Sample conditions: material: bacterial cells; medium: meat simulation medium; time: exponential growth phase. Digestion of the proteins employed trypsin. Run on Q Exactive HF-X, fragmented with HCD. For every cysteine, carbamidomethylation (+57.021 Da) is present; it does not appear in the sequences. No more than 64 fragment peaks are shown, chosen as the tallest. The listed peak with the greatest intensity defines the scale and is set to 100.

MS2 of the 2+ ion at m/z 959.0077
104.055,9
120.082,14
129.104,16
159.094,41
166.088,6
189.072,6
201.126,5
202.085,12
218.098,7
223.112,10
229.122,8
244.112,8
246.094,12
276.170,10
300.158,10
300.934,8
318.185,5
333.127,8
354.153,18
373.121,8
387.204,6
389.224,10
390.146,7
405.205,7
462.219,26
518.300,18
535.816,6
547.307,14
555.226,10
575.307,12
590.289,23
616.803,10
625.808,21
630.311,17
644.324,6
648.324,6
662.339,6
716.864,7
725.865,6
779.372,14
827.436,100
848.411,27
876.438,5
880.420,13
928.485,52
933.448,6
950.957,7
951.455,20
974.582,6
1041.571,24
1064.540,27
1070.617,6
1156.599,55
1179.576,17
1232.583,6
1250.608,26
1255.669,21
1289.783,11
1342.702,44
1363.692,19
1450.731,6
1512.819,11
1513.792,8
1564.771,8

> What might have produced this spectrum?
FAWGLSVDITPPDLETR, probability 99%

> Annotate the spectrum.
{"y2+": 276.170, "y4+": 518.300, "y7+": 827.436, "y8+": 928.485, "y9+": 1041.571, "y10+": 1156.599, "y11+": 1255.669, "y12+": 1342.702, "y14+": 1512.819, "b4+": 462.219, "b5+": 575.307, "b6+": 662.339, "b8+": 876.438, "y3-H2O+": 387.204, "b6-H2O+": 644.324, "a5+": 547.307, "int LS": 201.126, "int DI": 229.122, "int WG": 244.112, "Imm-F": 120.082, "Imm-W": 159.094}
Probable co-eluting peptide: KTSETTMTAIDALSNMGF (2+, m/z 959.46): y1+ 166.088, y2+ 223.112, y3+ 354.153, b6+ 648.324, b7+ 779.372, b8+ 880.420, b9+ 951.455, b10+ 1064.540, b11+ 1179.576, b12+ 1250.608, b13+ 1363.692, b14+ 1450.731, b15+ 1564.771